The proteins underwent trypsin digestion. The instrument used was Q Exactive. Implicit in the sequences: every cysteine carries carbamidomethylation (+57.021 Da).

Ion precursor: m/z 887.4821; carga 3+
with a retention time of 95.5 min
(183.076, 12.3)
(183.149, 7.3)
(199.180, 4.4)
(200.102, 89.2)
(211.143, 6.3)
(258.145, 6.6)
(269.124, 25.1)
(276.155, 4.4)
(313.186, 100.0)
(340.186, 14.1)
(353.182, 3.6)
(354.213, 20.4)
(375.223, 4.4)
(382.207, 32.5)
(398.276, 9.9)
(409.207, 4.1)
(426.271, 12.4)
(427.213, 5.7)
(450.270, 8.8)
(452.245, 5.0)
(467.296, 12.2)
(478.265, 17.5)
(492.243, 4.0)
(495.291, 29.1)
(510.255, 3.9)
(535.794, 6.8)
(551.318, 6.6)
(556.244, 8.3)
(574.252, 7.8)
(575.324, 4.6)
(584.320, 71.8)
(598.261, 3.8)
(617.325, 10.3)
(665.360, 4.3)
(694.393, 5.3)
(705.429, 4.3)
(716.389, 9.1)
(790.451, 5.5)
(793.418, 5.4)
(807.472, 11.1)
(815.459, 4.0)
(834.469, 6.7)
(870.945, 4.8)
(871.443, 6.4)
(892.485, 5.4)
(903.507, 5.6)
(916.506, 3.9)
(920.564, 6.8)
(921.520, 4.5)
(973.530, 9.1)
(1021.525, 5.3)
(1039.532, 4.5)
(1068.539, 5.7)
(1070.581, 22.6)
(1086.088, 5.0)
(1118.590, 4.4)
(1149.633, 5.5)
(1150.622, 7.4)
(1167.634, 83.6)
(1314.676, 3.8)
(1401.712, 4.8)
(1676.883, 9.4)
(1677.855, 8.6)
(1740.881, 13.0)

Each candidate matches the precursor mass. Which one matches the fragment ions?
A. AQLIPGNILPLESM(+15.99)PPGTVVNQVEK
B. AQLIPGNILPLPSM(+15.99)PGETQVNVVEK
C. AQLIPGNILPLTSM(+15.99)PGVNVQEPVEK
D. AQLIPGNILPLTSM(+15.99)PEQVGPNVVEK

Option A: AQLIPGNILPLESM(+15.99)PPGTVVNQVEK.

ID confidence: secure
Peak labels: 313.186 -> b3; 200.102 -> b2; 1167.634 -> y11; 584.320 -> y11^2+; 382.207 -> internal-IPGN; 495.291 -> internal-PGNIL; 269.124 -> internal-PGN; 1070.581 -> y10; 478.265 -> y9-18^2+; 340.186 -> internal-PLE; 1740.881 -> y16; 426.271 -> b4; 183.076 -> b2-17; 807.472 -> b8; 617.325 -> y5; 398.276 -> a4; 1676.883 -> y16-64; 716.389 -> y6; 973.530 -> y9; 574.252 -> internal-PLESM(+15.99); 183.149 -> internal-IP-28; 535.794 -> y10^2+; 551.318 -> internal-PPGTVV; 258.145 -> y2-18; 871.443 -> y16^2+ isotope; 211.143 -> internal-IP; 790.451 -> b8-17; 1149.633 -> y11-18; 694.393 -> b7; 1401.712 -> y13; 870.945 -> y16^2+; 375.223 -> y3; 276.155 -> y2; 815.459 -> y7; 916.506 -> y8; 1314.676 -> y12; 353.182 -> internal-PPGT